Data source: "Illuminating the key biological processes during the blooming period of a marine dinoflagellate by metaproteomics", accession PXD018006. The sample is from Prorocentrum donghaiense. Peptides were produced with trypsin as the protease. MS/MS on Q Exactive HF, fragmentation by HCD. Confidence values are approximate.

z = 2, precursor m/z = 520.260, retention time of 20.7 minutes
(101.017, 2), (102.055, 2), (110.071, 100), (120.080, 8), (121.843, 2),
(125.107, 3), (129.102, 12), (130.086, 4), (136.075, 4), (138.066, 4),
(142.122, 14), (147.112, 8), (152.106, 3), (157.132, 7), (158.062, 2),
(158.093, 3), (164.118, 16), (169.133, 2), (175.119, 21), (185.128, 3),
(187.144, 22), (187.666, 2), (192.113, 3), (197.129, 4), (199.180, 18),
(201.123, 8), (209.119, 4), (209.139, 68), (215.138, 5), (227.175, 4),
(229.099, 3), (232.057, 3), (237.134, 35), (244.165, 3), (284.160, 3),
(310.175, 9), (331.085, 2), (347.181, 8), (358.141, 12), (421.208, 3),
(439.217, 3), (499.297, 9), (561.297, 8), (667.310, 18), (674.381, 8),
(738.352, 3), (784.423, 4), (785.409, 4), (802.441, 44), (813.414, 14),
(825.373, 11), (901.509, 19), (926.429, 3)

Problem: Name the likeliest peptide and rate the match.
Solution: LTSAPMEYK
Probability: 0.99

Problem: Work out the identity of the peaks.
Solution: a2 187.144 | y5 667.310 | y1-H2O 129.102 | y7 825.373 | y2 310.175 | y1 147.112 | b2 215.138 | b2-H2O 197.129 | imm. Y 136.075 | y1-NH3 130.086 | y8 926.429 | b3-H2O 284.160 | y3-H2O 421.208 | y6 738.352 | y3 439.217 | imm. E 102.055

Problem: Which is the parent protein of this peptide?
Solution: DUF4397 domain-containing protein (PCOR1329_LOCUS44166, A0ABN9U1H0, Prorocentrum cordatum), residues 133 to 141.

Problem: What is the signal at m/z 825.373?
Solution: m/z 825.373 = y7; the last 7 residues (SAPMEYK), charge 1+.